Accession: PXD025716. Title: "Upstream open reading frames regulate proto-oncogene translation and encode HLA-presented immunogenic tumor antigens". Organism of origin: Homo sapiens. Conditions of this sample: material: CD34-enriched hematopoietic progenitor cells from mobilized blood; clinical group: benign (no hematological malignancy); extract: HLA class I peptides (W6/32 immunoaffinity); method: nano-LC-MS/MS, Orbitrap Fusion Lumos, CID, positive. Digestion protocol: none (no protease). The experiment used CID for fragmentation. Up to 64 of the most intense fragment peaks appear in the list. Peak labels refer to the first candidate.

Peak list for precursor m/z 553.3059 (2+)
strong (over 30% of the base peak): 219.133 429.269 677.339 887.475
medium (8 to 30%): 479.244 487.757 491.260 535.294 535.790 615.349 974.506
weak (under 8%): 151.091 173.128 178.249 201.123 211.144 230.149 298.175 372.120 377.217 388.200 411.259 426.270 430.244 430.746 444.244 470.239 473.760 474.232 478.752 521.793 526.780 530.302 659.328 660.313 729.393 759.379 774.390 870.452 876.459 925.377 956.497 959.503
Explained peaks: 201.123 (y2-18) | 211.144 (int(PI)) | 219.133 (y2) | 230.149 (b2) | 298.175 (int(PIS)) | 377.217 (b3) | 411.259 (y4-18) | 429.269 (y4) | 444.244 (b7^2) | 474.232 (b4-17) | 478.752 (b8-18^2) | 479.244 (b8-17^2) | 487.757 (b8^2) | 491.260 (b4) | 615.349 (y5) | 659.328 (b5-18) | 660.313 (b5-17) | 677.339 (b5) | 729.393 (y6) | 774.390 (b6) | 870.452 (b7-17) | 876.459 (y7) | 887.475 (b7) | 956.497 (b8-18) | 959.503 (y8-18) | 974.506 (b8)
Possible peptides:
- KTFNWPISL, probability 0.99
Formula: C54H80N12O13 | Theoretical neutral mass: 1104.5968 Da | Share of listed intensity explained: 88% | Bonds covered: 7 of 8 | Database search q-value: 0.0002 | Protein's organism: Homo sapiens | Residues whose order the peaks leave open: K1-T2